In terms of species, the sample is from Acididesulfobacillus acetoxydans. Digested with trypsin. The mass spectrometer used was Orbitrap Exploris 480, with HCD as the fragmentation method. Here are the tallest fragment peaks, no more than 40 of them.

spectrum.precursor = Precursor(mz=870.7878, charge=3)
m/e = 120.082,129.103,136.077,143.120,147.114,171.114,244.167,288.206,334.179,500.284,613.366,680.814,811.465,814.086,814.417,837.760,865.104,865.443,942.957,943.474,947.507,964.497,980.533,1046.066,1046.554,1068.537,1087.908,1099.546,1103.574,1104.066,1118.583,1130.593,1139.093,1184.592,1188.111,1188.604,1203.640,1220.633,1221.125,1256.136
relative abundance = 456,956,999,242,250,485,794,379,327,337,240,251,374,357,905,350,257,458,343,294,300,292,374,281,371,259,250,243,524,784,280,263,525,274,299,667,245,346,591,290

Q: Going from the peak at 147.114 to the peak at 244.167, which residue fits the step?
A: The distance between the peaks is 97.053, which fits the residue mass of proline (P), 97.053.

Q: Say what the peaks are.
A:
147.114 y1+
244.167 y2+
500.284 y5+
613.366 y6+
811.465 y14++
980.533 y17++
1046.066 y18++
1103.574 y19++
1139.093 y20++
1220.633 y21++
814.086 y21+++
1256.136 y22++
837.760 y22+++
171.114 b2+
334.179 b3+
680.814 b12++
942.957 b16++
129.103 y1-H2O+
1130.593 y20-NH3++
143.120 a2+
865.104 parent-NH3+++
136.077 imm Y
814.417 y21+++ M+1
865.443 parent-NH3+++ M+1
1221.125 y21++ M+1

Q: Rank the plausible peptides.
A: VAYADMSNHSRQPLQWLLANAPK (0.99)